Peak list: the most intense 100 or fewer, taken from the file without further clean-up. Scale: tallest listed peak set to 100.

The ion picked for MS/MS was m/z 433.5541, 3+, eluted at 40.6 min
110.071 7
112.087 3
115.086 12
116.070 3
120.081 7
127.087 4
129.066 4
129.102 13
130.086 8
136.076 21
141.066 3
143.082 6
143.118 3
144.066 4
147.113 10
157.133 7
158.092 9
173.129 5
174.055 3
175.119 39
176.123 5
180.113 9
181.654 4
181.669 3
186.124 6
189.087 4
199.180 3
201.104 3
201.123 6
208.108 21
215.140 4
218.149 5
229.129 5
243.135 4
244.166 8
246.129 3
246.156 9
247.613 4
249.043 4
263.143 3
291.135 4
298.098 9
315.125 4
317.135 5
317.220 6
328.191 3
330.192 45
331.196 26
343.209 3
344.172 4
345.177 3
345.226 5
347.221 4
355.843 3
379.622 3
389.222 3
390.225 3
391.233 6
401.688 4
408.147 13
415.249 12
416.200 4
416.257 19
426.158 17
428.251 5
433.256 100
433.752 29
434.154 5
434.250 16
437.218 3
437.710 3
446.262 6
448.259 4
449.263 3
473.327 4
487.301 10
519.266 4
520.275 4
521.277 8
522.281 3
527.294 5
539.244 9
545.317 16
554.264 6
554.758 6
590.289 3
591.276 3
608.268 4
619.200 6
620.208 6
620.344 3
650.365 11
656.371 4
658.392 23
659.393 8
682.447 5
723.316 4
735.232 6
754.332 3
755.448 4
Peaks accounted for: 110.07 imm H; 129.10 y1-H2O; 130.09 y1-NH3; 147.11 y1; 201.12 y2-NH3; 218.15 y2; 298.10 b2; 317.22 y3; 328.19 y6-H2O²⁺; 408.15 b3-H2O; 426.16 b3; 428.25 y4-H2O; 446.26 y4; 539.24 b4; 608.27 b5-H2O; 656.37 y6-NH3; 754.33 b6
ID: HC(+57.02)QLSQVEVAK (very high)
Mods: carbamidomethylation on C2
Error: -3.4 ppm
Share of listed intensity explained: 15%
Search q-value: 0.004
Source protein: Antitoxin HigA1 (higA1, P9WJA7)
Residues: 48-58
Observed mass: 1297.640 Da
Stretches of unproven order: H1-C2, S5-Q6

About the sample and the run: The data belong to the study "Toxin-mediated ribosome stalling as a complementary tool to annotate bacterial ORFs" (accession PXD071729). Species sampled: Mycobacterium tuberculosis H37Rv. Enzymatic digestion was performed using trypsin. Data were collected on Orbitrap Eclipse.